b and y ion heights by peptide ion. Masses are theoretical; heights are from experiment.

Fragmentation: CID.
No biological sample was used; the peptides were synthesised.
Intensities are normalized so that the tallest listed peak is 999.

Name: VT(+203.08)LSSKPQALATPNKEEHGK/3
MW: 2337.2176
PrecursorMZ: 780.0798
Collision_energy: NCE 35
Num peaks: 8
470.236 10 y4
700.885 10 b12++
749.412 10 b13++
760.397 21 y14++
911.476 21 y17++
938.469 10 y8
968.018 21 y18++
1068.053 999 b18++

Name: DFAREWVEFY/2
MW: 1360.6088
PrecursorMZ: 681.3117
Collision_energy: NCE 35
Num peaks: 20
263.103 20 b2
329.150 240 y2
403.185 10 b6++
452.719 20 b7++
458.192 170 y3
490.241 50 b4
517.241 80 b8++
550.264 30 y8++
557.261 130 y4
590.775 999 b9++
619.283 60 b5
623.798 90 y9++
743.340 40 y5
805.363 200 b6
872.383 20 y6
904.431 689 b7
1028.484 10 y7
1033.474 569 b8
1099.521 40 y8
1180.542 160 b9

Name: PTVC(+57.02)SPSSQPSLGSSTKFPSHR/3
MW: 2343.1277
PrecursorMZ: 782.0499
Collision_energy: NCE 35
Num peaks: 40
298.176 30 b3
312.178 10 y2
322.169 20 y5++
386.217 20 y6++
436.741 40 y7++
458.207 40 b4
480.257 10 y8++
496.263 110 y4
545.239 60 b5
552.283 50 y10++
608.825 40 y11++
642.292 70 b6
643.331 160 y5
652.341 60 y12++
700.868 150 y13++
729.324 90 b7
764.897 210 y14++
771.426 70 y6
808.413 60 y15++
816.356 40 b8
851.409 60 b17++
872.474 40 y7
900.455 999 y17++
924.943 30 b18++
944.414 739 b9
959.506 50 y8
973.470 20 b19++
1016.986 50 b20++
1023.987 739 y19++
1041.467 30 b10
1046.538 30 y9
1073.521 420 y20++
1085.515 110 b21++
1103.559 90 y10
1124.045 100 y21++
1128.499 60 b11
1216.643 30 y11
1241.583 10 b12
1303.675 20 y12
1400.728 40 y13

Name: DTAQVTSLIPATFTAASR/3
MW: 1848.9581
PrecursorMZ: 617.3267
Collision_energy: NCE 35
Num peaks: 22
262.151 159 y2
288.119 23 b3
326.674 23 y6++
333.188 114 y3
404.225 250 y4
416.178 91 b4
461.243 999 y9++
505.273 182 y5
515.246 250 b5
517.785 182 y10++
574.327 45 y11++
652.341 136 y6
668.367 91 y13++
717.901 68 y14++
753.389 114 y7
781.930 45 y15++
816.410 159 b8
817.449 182 y16++
824.426 68 y8
921.479 545 y9
929.494 500 b9
1034.563 23 y10

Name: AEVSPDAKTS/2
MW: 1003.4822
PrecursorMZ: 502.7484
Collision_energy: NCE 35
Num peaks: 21
201.087 579 b2
207.098 100 y2
300.155 380 b3
309.658 100 y6++
335.193 70 y3
353.174 20 y7++
387.187 559 b4
399.703 20 b8++
402.709 400 y8++
406.230 70 y4
450.227 310 b9++
467.230 50 y9++
484.240 10 b5
521.257 60 y5
599.267 20 b6
618.309 959 y6
670.304 100 b7
705.341 999 y7
798.399 200 b8
804.410 639 y8
899.447 130 b9

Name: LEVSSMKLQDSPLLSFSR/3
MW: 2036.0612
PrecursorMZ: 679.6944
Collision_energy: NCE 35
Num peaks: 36
243.134 120 b2
262.151 10 y2
342.202 40 b3
409.219 50 y3
410.240 160 y7++
429.234 20 b4
444.747 20 b8++
453.756 20 y8++
496.251 170 y4
508.776 20 b9++
511.269 70 y9++
516.266 10 b5
566.289 60 b10++
575.299 30 y10++
609.336 190 y5
631.841 20 y11++
647.307 40 b6
658.332 80 b12++
695.888 60 y12++
714.874 70 b13++
722.420 50 y6
761.408 80 y13++
771.416 90 b14++
775.402 20 b7
804.924 130 y14++
814.932 50 b15++
819.472 160 y7
848.440 450 y15++
888.486 100 b8
897.975 999 y16++
906.504 40 y8
931.982 50 b17++
962.496 70 y17++
1016.544 20 b9
1021.531 100 y9
1218.604 60 b11

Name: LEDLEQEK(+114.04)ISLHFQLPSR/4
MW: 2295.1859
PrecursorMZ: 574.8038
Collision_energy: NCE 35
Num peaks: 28
243.134 70 b2
358.161 40 b3
359.204 30 y3
442.741 40 y7++
471.245 20 b4
472.288 30 y4
480.609 40 y11+++
499.283 20 y8++
517.267 30 b12+++
523.623 20 y12+++
542.799 140 y9++
550.267 30 b8++
566.290 70 b13+++
599.341 140 y10++
600.346 50 y5
609.323 50 y14+++
647.018 130 y15+++
650.325 10 b10++
679.021 40 b16+++
685.360 999 y16+++
720.410 40 y11++
728.346 80 b6
747.415 30 y6
775.396 20 b12++
784.931 20 y12++
848.960 30 y13++
857.389 10 b7
912.960 20 b14++

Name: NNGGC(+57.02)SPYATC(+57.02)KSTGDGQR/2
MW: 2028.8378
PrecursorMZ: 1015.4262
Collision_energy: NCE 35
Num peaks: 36
343.136 50 b4
360.199 999 y3
475.226 40 y4
503.167 30 b5
532.247 130 y5
555.254 60 y10++
590.199 10 b6
633.295 220 y6
672.304 20 y12++
720.327 719 y7
764.346 60 y14++
778.317 20 b15++
835.830 20 b16++
844.362 150 y15++
848.422 190 y8
850.315 50 b8
864.341 30 b17++
872.872 180 y16++
901.383 569 y17++
921.352 20 b9
928.370 20 b18++
958.405 230 y18++
1008.453 220 y9
1109.500 440 y10
1180.537 360 y11
1182.430 100 b11
1310.525 50 b12
1343.601 80 y12
1397.557 60 b13
1440.654 659 y13
1498.605 40 b14
1527.686 140 y14
1670.653 509 b16
1744.738 20 y16
1801.759 20 y17
1855.733 20 b18

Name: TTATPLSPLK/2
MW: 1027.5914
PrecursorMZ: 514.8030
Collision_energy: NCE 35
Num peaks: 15
203.103 260 b2
274.140 40 b3
327.713 70 y6++
357.250 270 y3
375.187 360 b4
413.755 30 y8++
444.282 80 y4
464.279 20 y9++
557.366 10 y5
585.324 30 b6
654.419 999 y6
672.356 40 b7
755.466 310 y7
826.503 849 y8
882.493 40 b9

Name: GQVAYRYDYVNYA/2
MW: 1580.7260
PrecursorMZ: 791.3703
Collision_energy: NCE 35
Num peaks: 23
253.118 40 y2
356.193 30 b4
367.161 60 y3
466.230 40 y4
519.256 10 b5
558.759 50 b9++
608.293 60 b10++
613.777 10 y9++
629.293 60 y5
665.315 220 b11++
675.357 50 b6
698.830 50 y11++
744.320 20 y6
746.846 999 b12++
838.421 40 b7
907.383 20 y7
953.448 90 b8
1063.484 20 y8
1116.511 130 b9
1215.579 280 b10
1226.548 80 y9
1297.585 20 y10
1329.622 120 b11